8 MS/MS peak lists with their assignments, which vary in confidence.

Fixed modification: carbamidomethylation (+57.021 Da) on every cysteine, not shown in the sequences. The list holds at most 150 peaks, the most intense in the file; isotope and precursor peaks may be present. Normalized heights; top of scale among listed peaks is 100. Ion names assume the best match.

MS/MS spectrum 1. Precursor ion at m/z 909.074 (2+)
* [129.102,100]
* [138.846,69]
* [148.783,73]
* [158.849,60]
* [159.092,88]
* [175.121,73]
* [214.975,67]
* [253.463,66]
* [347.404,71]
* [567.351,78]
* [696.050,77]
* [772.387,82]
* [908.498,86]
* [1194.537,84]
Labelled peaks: none made
Sequence: no confident match

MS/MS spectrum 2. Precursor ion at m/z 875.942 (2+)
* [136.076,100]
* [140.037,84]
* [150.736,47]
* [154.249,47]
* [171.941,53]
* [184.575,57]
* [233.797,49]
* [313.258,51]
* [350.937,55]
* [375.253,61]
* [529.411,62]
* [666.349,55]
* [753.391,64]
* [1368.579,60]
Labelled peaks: none made
Sequence: no peptide assigned

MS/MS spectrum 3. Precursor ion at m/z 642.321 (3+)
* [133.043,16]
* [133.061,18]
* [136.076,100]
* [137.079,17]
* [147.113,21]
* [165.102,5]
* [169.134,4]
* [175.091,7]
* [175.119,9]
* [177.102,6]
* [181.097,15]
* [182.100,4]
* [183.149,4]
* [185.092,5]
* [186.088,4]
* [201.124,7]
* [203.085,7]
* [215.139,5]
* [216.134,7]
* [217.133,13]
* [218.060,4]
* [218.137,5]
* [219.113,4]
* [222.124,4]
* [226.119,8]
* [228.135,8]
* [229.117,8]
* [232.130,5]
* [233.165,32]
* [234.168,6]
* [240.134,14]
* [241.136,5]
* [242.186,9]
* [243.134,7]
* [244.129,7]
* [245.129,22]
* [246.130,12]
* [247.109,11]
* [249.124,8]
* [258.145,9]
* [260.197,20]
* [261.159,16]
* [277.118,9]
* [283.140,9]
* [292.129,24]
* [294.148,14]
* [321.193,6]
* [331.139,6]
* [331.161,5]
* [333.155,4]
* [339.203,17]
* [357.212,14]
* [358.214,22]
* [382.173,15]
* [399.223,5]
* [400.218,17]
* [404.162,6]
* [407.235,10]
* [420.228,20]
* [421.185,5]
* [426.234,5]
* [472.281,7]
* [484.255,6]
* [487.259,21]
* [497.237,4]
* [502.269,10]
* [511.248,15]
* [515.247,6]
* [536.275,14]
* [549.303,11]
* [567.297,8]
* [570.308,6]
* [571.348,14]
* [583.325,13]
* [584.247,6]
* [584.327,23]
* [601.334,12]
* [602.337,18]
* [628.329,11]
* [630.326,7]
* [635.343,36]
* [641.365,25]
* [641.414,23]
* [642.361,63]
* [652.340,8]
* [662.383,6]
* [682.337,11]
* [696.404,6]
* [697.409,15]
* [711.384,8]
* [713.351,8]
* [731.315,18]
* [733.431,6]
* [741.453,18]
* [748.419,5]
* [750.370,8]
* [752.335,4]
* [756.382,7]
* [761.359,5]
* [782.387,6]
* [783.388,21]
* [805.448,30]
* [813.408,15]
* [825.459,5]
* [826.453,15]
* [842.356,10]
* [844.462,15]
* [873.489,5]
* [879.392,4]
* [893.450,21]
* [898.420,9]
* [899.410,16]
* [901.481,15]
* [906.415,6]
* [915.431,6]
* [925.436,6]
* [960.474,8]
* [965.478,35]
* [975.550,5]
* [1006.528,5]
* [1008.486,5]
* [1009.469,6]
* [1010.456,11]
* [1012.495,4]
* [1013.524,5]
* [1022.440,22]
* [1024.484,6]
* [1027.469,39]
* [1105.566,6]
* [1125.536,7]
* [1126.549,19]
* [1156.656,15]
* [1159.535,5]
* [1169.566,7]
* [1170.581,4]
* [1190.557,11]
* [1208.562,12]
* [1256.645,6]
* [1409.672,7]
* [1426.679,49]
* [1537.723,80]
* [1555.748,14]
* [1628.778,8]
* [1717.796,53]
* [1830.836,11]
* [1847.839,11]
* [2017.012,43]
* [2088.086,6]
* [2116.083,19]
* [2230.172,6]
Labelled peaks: none made
Sequence: unknown

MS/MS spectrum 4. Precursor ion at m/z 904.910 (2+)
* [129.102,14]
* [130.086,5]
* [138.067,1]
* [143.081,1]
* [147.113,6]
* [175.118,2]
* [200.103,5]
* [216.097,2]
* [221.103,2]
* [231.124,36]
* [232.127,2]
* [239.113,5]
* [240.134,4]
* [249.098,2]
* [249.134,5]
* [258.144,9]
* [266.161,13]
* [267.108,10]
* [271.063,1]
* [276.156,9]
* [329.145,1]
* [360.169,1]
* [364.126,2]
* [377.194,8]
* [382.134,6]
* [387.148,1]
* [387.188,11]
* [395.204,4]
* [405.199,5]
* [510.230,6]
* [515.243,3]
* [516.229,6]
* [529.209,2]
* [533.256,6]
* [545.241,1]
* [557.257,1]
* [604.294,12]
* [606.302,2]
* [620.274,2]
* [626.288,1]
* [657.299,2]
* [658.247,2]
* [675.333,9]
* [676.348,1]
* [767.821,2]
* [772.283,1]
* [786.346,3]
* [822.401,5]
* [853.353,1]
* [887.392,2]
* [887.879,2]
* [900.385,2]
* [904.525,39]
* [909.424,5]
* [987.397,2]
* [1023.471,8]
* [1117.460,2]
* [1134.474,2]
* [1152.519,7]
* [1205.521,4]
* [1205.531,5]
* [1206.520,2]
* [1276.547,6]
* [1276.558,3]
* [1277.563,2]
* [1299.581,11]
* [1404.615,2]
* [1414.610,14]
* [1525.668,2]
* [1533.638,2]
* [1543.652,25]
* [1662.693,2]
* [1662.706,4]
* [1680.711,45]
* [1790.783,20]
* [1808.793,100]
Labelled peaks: none made
Sequence: unidentified

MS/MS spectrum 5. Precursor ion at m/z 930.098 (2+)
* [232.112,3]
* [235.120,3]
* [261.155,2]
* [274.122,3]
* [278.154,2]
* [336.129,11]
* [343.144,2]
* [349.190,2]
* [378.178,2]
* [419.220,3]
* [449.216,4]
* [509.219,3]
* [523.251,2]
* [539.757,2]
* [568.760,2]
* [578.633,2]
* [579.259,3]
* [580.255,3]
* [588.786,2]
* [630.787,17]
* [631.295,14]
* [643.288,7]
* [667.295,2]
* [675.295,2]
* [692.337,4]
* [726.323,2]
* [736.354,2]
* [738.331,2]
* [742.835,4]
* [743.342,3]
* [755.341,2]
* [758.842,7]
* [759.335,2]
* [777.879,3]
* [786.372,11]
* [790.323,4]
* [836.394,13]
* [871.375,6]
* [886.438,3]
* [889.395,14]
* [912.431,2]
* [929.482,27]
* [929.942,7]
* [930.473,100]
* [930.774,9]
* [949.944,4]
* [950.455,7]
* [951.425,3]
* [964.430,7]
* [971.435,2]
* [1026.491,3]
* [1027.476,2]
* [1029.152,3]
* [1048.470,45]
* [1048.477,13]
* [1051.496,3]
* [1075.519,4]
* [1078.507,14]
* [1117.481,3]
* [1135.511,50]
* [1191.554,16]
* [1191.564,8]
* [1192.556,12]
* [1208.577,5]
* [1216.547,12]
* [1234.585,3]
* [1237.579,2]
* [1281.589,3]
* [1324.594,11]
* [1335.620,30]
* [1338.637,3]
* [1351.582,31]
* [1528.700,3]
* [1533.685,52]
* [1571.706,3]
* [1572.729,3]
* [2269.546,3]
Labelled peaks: none made
Sequence: not identified

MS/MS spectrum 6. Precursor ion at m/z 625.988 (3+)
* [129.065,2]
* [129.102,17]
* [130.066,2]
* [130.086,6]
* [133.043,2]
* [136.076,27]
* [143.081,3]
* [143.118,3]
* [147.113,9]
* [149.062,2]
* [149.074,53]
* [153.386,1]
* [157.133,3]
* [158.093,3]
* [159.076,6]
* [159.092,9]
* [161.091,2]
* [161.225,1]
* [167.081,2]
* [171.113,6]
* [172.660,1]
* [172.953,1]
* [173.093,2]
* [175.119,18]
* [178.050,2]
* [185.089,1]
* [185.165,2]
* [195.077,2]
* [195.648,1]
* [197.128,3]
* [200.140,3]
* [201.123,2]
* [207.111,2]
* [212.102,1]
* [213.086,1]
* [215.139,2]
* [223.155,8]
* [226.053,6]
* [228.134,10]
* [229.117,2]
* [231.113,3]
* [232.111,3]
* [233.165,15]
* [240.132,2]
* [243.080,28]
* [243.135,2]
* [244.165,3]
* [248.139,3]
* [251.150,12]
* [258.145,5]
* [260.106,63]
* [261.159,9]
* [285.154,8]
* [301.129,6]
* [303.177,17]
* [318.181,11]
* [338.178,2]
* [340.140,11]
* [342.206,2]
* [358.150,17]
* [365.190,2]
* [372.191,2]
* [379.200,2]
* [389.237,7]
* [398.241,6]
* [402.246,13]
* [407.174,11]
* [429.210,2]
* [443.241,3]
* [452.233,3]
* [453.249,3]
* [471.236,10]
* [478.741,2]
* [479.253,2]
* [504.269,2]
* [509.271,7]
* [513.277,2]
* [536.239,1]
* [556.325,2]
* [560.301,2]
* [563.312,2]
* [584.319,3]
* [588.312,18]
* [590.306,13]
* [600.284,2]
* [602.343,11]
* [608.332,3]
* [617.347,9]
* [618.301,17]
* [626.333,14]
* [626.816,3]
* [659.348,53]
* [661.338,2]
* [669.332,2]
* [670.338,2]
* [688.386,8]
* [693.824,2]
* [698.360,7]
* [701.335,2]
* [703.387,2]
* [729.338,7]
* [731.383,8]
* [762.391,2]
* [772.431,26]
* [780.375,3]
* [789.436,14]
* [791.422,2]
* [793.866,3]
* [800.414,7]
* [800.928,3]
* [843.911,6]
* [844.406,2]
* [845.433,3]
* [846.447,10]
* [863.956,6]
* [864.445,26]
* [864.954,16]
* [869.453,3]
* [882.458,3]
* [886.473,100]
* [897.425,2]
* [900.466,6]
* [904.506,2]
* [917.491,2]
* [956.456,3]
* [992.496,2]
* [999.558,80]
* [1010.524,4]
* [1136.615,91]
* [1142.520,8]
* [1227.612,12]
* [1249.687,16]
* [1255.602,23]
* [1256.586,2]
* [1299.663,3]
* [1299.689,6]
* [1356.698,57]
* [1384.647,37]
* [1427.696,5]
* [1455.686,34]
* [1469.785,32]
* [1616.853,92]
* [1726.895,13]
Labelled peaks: none made
Sequence: unidentified

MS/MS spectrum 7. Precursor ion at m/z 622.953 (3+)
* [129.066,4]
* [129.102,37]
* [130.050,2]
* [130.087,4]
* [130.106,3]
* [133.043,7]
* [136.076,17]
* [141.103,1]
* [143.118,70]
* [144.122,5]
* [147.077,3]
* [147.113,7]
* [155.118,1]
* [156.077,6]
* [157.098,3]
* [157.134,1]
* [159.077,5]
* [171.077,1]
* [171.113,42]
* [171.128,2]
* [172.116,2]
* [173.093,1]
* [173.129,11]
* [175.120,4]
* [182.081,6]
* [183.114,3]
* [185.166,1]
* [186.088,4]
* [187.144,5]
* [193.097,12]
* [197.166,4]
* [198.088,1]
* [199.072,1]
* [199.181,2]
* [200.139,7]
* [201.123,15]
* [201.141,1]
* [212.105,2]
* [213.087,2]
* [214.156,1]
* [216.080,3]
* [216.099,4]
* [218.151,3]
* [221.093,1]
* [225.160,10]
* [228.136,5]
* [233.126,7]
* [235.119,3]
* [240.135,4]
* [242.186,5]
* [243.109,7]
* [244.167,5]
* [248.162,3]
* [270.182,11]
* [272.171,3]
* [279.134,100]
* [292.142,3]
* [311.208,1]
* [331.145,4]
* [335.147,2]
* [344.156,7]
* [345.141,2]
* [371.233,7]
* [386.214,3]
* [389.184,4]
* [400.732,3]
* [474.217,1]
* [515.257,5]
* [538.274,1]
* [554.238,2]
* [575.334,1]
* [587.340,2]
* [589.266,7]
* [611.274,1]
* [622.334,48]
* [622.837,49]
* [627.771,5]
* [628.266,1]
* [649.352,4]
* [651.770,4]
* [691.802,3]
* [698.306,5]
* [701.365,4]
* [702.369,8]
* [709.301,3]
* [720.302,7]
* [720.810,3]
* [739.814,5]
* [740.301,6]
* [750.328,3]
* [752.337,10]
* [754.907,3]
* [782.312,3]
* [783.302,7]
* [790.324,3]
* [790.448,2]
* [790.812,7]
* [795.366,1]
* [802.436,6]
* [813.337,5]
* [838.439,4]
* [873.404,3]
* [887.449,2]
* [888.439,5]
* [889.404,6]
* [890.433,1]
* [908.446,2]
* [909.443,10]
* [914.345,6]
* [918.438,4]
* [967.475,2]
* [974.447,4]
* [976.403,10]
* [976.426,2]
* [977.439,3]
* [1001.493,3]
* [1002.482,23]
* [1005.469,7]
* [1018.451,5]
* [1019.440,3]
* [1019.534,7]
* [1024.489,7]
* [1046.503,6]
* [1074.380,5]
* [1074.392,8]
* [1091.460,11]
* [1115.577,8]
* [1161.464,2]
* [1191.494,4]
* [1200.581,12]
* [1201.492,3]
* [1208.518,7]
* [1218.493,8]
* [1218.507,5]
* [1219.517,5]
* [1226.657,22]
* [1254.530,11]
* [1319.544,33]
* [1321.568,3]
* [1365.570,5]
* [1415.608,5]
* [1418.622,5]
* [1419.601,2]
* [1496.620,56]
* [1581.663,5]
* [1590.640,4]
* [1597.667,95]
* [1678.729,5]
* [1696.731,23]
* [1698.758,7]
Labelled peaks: none made
Sequence: not identified

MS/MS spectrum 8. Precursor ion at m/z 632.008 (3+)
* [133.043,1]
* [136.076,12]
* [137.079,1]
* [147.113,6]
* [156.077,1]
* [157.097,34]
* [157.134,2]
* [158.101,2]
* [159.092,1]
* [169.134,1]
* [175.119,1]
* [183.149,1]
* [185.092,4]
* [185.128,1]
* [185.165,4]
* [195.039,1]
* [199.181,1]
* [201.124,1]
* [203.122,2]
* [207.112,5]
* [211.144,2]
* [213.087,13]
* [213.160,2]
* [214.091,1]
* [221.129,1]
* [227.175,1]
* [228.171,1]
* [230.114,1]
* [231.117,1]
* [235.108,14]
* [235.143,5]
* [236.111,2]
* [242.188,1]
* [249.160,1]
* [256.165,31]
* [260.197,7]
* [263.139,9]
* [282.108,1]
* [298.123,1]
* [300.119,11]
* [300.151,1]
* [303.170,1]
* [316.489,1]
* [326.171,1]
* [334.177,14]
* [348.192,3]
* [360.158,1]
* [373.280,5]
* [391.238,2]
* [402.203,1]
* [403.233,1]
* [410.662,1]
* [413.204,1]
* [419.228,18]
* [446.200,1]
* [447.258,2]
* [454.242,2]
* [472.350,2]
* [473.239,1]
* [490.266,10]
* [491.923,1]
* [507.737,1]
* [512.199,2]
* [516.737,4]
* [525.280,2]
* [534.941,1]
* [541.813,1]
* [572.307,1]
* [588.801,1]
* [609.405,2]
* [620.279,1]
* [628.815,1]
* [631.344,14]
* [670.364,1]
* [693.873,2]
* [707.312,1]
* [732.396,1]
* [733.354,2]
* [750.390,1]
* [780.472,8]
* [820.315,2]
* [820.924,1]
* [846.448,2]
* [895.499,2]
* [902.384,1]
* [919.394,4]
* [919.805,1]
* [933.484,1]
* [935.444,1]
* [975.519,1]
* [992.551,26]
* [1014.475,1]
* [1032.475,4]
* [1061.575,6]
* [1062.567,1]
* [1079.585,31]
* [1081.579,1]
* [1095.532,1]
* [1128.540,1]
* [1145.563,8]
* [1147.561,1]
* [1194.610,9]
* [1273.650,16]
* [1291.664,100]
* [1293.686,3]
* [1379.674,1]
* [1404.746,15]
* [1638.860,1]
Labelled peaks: none made
Sequence: unknown

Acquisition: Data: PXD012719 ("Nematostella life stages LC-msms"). The biological material was derived from Nematostella vectensis. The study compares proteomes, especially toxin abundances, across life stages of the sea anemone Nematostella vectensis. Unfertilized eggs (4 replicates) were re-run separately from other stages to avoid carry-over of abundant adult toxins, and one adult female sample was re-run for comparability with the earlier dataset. Digestion of the proteins employed trypsin. The instrument used was Q Exactive. Fragment peaks have been charge-reduced to 1+ wherever their charge could be determined.